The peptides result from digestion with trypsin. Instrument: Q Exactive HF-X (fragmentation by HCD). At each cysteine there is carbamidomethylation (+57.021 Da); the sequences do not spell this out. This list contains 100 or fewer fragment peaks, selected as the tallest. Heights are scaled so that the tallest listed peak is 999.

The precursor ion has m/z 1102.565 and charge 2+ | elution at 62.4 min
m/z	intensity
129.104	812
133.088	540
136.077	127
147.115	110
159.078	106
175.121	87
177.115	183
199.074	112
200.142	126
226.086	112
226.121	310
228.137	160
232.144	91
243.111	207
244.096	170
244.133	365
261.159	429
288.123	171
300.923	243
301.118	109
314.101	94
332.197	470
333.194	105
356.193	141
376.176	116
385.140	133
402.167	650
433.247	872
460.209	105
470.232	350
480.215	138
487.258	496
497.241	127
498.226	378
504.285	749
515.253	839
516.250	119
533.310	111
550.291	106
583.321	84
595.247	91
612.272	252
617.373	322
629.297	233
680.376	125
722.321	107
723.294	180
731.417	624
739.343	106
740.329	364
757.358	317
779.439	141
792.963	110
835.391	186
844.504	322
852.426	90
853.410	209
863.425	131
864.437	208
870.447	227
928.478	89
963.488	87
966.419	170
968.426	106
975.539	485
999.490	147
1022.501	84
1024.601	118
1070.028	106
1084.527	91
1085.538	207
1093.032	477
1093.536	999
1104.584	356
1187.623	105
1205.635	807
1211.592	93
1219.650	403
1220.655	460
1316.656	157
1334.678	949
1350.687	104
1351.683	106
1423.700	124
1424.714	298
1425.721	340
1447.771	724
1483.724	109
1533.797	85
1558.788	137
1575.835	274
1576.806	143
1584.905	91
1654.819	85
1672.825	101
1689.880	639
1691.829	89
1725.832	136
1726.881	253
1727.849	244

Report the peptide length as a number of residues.
It has 20 residues.

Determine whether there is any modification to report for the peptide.
None.

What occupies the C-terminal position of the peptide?
K = lysine.

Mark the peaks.
147.115 (y1), 261.159 (y2), 332.197 (y3), 433.247 (y4), 504.285 (y5), 617.373 (y6), 731.417 (y7), 844.504 (y8), 975.539 (y9), 1104.584 (y10), 1205.635 (y11), 1334.678 (y12), 1447.771 (y13), 1575.835 (y14), 1689.880 (y15), 159.078 (b2), 288.123 (b3), 402.167 (b4), 515.253 (b5), 629.297 (b6), 757.358 (b7), 870.447 (b8), 999.490 (b9), 129.104 (y1-H2O), 244.133 (y2-NH3), 487.258 (y5-NH3), 1187.623 (y11-H2O), 1558.788 (y14-NH3), 385.140 (b4-NH3), 497.241 (b5-H2O), 498.226 (b5-NH3), 612.272 (b6-NH3), 739.343 (b7-H2O), 740.329 (b7-NH3), 852.426 (b8-H2O), 853.410 (b8-NH3), 200.142 (internal NI-CO), 226.086 (internal EN-H2O), 228.137 (internal NI), 243.111 (internal NQ), 244.096 (internal EN), 301.118 (internal GEN)

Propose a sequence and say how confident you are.
TGENINQLETEMLNLATANK [secure, 99%]

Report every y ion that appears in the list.
y1, y2, y3, y4, y5, y6, y7, y8, y9, y10, y11, y12, y13, y14 and y15.

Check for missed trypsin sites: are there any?
No, none.

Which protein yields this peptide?
GTP-binding protein (CNY62_11355, A0A1D2LCW5, Brochothrix thermosphacta), residues 169 to 188.